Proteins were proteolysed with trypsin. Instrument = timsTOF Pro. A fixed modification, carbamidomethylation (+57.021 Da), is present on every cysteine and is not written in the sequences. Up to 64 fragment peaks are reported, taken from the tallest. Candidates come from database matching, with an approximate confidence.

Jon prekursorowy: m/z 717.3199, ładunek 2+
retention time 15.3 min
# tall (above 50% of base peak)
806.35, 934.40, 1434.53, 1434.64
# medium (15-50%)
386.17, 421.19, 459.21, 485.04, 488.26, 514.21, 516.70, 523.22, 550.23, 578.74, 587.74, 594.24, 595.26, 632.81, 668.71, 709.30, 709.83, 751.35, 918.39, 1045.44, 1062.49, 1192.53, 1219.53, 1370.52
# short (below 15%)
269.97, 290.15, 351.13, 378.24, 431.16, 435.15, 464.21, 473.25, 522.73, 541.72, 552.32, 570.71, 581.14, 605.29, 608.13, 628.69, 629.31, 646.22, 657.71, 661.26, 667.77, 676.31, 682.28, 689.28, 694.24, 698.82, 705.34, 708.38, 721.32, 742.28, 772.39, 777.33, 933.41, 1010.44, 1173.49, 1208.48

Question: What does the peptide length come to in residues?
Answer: Peptide length = 11 residues.

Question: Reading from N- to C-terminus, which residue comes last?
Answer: R, that is, arginine.

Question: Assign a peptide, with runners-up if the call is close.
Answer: ELEQQQQEMDR
Confidence: very strong

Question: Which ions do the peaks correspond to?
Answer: 934.40 -> y7+, 806.35 -> y6+, 550.23 -> y4+, 421.19 -> y3+, 1062.49 -> y8+, 587.74 -> y9-NH3++, 1045.44 -> y8-NH3+, 523.22 -> y8-NH3++, 522.73 -> y8-H2O++, 290.15 -> y2+, 1173.49 -> y9-H2O+, 661.26 -> y5-NH3+

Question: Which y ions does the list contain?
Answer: y2, y3, y4, y6, y7 and y8.